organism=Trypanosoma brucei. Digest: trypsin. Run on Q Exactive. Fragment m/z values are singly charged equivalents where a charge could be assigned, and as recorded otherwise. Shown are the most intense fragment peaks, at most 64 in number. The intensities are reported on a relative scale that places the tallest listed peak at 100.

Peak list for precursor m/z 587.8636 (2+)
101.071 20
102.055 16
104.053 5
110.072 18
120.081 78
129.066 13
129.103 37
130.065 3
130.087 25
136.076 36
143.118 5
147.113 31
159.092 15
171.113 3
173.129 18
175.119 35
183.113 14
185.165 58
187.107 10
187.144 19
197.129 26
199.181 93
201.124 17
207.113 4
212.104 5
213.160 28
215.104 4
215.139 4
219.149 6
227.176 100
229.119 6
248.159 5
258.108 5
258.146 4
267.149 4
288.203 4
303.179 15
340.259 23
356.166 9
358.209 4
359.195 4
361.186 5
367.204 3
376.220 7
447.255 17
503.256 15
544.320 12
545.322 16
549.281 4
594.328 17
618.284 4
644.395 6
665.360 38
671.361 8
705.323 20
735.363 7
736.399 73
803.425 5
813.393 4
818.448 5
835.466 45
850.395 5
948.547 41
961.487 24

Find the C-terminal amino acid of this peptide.
Lysine, symbol K.

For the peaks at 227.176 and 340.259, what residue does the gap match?
Spacing 113.083 -> leucine or isoleucine (L/I), residue mass 113.084.

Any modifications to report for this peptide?
No, none to report.

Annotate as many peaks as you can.
y1 147.11
y2 248.16
y3 376.22
y4 447.26
y5 594.33
y6 665.36
y7 736.40
y8 835.47
y9 948.55
b2 227.18
b3 340.26
y1-H2O 129.10
y1-NH3 130.09
y3-H2O 358.21
y3-NH3 359.20
y8-NH3 818.45
a2 199.18
VA-CO internal 143.12
VA internal 171.11
LV-CO internal 185.17
LV internal 213.16
AAFA internal 361.19
Imm-Q 101.07
Imm-F 120.08

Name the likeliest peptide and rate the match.
* ILLVAAFAQTK (confidence 99%)

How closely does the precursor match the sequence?
The computed m/z is 587.8633; the error is therefore +0.4 ppm.